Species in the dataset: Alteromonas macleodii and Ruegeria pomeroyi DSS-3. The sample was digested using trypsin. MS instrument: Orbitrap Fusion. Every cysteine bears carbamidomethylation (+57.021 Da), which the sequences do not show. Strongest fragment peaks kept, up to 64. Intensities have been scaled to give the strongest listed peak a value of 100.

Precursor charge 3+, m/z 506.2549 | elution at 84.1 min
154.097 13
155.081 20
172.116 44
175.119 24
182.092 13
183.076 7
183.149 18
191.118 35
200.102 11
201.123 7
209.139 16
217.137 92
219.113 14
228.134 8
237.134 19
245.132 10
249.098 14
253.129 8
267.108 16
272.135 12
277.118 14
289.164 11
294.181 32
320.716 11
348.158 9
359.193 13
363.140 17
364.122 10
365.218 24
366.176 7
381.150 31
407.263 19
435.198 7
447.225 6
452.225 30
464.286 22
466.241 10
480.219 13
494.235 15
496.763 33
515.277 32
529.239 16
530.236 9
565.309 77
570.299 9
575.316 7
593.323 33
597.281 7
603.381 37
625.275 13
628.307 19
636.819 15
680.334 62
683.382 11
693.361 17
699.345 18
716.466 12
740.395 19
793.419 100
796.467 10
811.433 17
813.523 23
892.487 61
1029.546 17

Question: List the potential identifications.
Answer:
1. MLNEHVIDLYNR, probability 0.99

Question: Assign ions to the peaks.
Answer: 175.119 y1; 289.164 y2; 452.225 y3; 565.309 y4; 680.334 y5; 793.419 y6; 892.487 y7; 1029.546 y8; 515.277 y8(2+); 636.819 y10(2+); 693.361 y11(2+); 245.132 b2; 625.275 b5; 272.135 y2-NH3; 435.198 y3-NH3; 628.307 y10-NH3(2+); 217.137 a2; 597.281 a5; 209.139 int. HV-CO; 228.134 int. LN; 237.134 int. HV; 249.098 int. EH-H2O; 267.108 int. EH; 363.140 int. NEH-H2O; 366.176 int. EHV; 381.150 int. NEH; 480.219 int. NEHV; 494.235 int. LNEH

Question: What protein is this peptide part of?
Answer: ErfK/YbiS/YcfS/YnhG family protein/Tat domain protein (SPO0438, Q5LWA4, Ruegeria pomeroyi), residues 164 to 175.

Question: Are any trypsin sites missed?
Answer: Missed cleavages: none.

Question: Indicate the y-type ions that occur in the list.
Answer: y1, y2, y3, y4, y5, y6, y7, y8, y10 and y11.